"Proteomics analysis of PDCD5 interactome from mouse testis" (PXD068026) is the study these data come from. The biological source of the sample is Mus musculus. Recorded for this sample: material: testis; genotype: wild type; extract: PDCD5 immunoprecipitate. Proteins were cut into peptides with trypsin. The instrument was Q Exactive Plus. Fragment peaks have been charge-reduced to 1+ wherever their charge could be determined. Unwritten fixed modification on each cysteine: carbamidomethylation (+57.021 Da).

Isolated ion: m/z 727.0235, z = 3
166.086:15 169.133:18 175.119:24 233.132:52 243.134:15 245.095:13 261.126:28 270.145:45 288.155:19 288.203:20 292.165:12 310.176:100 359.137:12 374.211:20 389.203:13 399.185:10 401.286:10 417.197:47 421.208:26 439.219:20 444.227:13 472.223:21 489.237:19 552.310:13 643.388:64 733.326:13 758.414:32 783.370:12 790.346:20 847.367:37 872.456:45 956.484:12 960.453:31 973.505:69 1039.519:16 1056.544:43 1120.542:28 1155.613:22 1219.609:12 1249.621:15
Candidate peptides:
  M[Dioxidation]LLDPMGGIVM[Oxidation]TNDGNAILR: 45%
  MLLDPM[Dioxidation]GGIVM[Oxidation]TNDGNAILR: 40%
Localization is not certain.
Taxon: Mus musculus
Neutral mass: 2178.049 Da
Labelled peaks (first sequence):
175.12,y1
288.20,y2
401.29,y3
643.39,y6
758.41,y7
872.46,y8
973.51,y9
1120.54,y10
1219.61,y11
733.33,b6
790.35,b7
847.37,b8
960.45,b9
956.48,y9-NH3
1056.54,y10-CH4SO
1155.61,y11-CH4SO